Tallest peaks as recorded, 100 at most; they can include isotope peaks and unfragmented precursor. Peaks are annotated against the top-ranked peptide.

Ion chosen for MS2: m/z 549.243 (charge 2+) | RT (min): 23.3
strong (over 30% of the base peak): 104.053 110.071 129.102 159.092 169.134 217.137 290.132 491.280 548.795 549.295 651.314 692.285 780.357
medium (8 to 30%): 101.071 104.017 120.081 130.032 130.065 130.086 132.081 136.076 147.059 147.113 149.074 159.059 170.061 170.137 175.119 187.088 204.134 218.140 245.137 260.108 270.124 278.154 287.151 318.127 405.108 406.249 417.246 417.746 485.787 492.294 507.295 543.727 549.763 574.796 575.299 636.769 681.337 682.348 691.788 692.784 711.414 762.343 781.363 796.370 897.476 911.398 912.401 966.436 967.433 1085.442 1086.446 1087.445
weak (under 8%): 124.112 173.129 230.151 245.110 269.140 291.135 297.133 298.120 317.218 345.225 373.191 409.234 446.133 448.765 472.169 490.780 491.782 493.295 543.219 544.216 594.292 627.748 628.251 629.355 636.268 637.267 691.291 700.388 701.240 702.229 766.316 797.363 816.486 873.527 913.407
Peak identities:
104.053 → immonium M
129.102 → y1-H2O
130.086 → y1-NH3
147.113 → y1
159.092 → immonium W
204.134 → y2
290.132 → a2
291.135 → a2 iso1
317.218 → y3
318.127 → b2
594.292 → y6
651.314 → y7
762.343 → y8-H2O
780.357 → y8
781.363 → y8 iso1
966.436 → y9
967.433 → y9 iso1
Best match: MWEGSCSIGK [0.99]
Mods: none; Molecular formula: C46H72N12O15S2; Theoretical neutral mass: 1096.4682 Da; Cleavages seen: 7 of 9; Organism: Akkermansia muciniphila; Residues the ladder does not order: S5-S7

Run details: The sample was sourced from Akkermansia muciniphila ATCC BAA-835. Conditions of this sample: strain: MucT (ATCC BAA-835); material: cells; medium: basal medium; treatment: vehicle control; time: 21 h. The proteins had been digested by trypsin. Acquisition details: instrument Orbitrap Exploris 480, fragmentation HCD.